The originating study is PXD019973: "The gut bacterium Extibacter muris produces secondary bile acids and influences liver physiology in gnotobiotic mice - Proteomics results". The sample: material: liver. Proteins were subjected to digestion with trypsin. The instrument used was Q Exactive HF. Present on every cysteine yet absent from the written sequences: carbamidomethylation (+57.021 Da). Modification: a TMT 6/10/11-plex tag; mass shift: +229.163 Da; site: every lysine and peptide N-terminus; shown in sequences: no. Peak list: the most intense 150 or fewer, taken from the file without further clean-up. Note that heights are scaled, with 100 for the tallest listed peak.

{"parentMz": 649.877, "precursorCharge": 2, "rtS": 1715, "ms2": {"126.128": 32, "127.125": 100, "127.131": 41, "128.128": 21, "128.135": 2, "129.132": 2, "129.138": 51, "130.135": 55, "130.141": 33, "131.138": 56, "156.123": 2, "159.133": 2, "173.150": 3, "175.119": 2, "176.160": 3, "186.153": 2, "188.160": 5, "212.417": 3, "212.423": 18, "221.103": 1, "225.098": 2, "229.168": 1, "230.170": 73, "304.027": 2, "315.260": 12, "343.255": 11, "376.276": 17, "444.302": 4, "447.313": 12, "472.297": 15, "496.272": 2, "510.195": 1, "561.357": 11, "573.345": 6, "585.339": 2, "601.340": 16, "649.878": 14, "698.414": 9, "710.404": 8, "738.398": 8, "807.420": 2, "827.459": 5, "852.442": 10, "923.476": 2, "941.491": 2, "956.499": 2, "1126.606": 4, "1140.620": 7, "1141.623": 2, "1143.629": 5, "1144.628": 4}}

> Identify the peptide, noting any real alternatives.
IEEHNAK [secure]

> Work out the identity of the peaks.
376.28 y1, 447.31 y2, 561.36 y3, 698.41 y4, 827.46 y5, 956.50 y6, 343.26 b1, 472.30 b2, 601.34 b3, 738.40 b4, 852.44 b5, 923.48 b6, 315.26 a1, 444.30 a2, 573.35 a3, 710.40 a4, 649.88 p^2, 510.20 int EEHN, 230.17 intact tag, 126.13 reporter, 127.13 reporter, 127.13 reporter, 128.13 reporter, 128.14 reporter, 129.13 reporter, 129.14 reporter, 130.14 reporter, 130.14 reporter, 131.14 reporter

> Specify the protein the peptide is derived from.
Ketohexokinase (Khk, P97328), residues 153 to 159.

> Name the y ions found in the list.
y1, y2, y3, y4, y5 and y6.

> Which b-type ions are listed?
b1, b2, b3, b4, b5 and b6.